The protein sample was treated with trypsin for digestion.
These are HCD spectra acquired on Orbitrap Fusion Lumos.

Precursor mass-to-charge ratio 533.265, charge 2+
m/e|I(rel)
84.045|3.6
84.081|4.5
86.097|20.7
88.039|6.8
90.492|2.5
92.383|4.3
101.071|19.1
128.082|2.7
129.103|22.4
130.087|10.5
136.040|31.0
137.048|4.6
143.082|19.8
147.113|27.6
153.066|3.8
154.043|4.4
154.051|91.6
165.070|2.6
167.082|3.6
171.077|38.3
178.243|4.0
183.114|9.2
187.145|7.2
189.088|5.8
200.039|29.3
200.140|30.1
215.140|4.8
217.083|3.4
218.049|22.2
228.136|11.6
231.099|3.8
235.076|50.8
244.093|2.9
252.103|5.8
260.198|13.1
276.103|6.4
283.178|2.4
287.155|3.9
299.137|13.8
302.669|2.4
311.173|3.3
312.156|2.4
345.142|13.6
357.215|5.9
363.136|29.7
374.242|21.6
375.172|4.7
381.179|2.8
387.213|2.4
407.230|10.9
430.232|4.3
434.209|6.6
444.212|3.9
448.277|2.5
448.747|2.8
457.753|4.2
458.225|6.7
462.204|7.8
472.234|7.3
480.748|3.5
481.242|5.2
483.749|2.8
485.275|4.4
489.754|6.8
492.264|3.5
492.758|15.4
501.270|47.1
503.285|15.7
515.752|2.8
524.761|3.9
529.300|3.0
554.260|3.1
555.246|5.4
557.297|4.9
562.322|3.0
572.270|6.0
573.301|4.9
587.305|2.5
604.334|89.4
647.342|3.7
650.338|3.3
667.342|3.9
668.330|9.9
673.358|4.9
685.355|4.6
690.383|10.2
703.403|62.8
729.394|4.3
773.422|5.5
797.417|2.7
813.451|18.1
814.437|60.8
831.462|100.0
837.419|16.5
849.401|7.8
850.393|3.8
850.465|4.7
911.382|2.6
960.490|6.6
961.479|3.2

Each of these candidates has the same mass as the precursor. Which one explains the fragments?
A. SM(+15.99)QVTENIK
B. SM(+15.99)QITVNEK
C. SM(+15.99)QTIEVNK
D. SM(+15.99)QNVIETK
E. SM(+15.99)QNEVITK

A
Matching the b and y ions to the spectrum gives 12 for A, 6 for B, 6 for C, 6 for D and 6 for E.

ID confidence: 0.99
Fragment annotation: {"84.045": "E-H2O immonium", "84.081": "K-NH3 immonium", "86.097": "L/I immonium", "101.071": "Q immonium", "129.103": "y1-H2O", "130.087": "y1-NH3", "147.113": "y1", "171.077": "b2-CH4SO", "200.140": "internal-QV-CO", "228.136": "internal-QV", "231.099": "internal-TE", "235.076": "b2", "244.093": "internal-EN", "260.198": "y2", "276.103": "internal-M(+15.99)Q", "299.137": "b3-CH4SO", "302.669": "y5++", "345.142": "internal-TEN", "357.215": "y3-NH3", "363.136": "b3", "374.242": "y3", "375.172": "internal-M(+15.99)QV", "407.230": "y7-H2O++", "434.209": "a4", "444.212": "internal-VTEN", "457.753": "y8-CH4SO++", "458.225": "internal-QVTE", "462.204": "b4", "480.748": "y8-H2O++", "481.242": "y8-NH3++", "485.275": "y4-H2O", "489.754": "y8++", "501.270": "precursor-CH4SO++", "503.285": "y4", "524.761": "precursor-NH3++", "587.305": "y5-NH3", "604.334": "y5", "703.403": "y6", "813.451": "y7-H2O", "814.437": "y7-NH3", "831.462": "y7", "960.490": "y8-H2O", "961.479": "y8-NH3"}